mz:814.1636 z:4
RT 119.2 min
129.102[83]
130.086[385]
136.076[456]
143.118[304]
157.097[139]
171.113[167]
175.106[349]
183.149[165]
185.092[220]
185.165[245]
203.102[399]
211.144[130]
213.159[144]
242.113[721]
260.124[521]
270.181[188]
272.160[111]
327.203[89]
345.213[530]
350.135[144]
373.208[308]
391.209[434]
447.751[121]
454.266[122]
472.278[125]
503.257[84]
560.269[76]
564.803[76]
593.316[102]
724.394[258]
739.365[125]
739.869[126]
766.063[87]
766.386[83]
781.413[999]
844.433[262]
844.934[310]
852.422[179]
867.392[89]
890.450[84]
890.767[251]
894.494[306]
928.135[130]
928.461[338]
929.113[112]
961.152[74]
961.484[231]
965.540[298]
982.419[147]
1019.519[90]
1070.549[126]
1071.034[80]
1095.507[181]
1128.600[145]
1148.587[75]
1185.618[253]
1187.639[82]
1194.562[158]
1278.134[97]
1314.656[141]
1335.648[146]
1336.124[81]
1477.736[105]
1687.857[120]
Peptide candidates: {"TTGIVLDSGDGVTHNVPIYEGYALPH(+57.02)AIMR": "30%", "TTGIVLDSGDGVTHNVPIYEGYALPHAIM(+57.02)R": "10%", "something else": "60%"}
The site of the modification is ambiguous.
Measured neutral mass: 3252.625 Da
Identified fragments, assuming the first: internal-GV-28 (129.10), imm Y (136.08), internal-GI-28 (143.12), internal-GV (157.10), internal-GI (171.11), a2 (175.11), internal-PI-28 (183.15), b2-18 (185.09), internal-IV-28 (185.17), b2 (203.10), internal-PI (211.14), internal-IV (213.16), b3-18 (242.11), b3 (260.12), internal-GIV (270.18), internal-TGI (272.16), a4 (345.21), internal-YEG (350.14), b4 (373.21), y6^2 (391.21), y7^2 (447.75), b5-18 (454.27), b5 (472.28), internal-PIYEG (560.27), y9^2 (564.80), y10^2 (593.32), y12^2 (739.37), y12^2 13C (739.87), y6 (781.41), b9 (844.43), y7 (894.49), y25^3 (928.14), y26^3 (961.15), b19-18^2 (961.48), y8 (965.54), y17^2 (1019.52), y9 (1128.60), y10 (1185.62), y11 (1314.66), b14-18 (1335.65), y12 (1477.74), y14 (1687.86)

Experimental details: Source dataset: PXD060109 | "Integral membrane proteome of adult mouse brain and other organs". Taxon: Mus musculus. Recorded for this sample: genotype: wild type; material: skeletal muscle; extract: integral membrane fraction (carbonate-extracted); time: adult. Proteins were proteolysed with trypsin.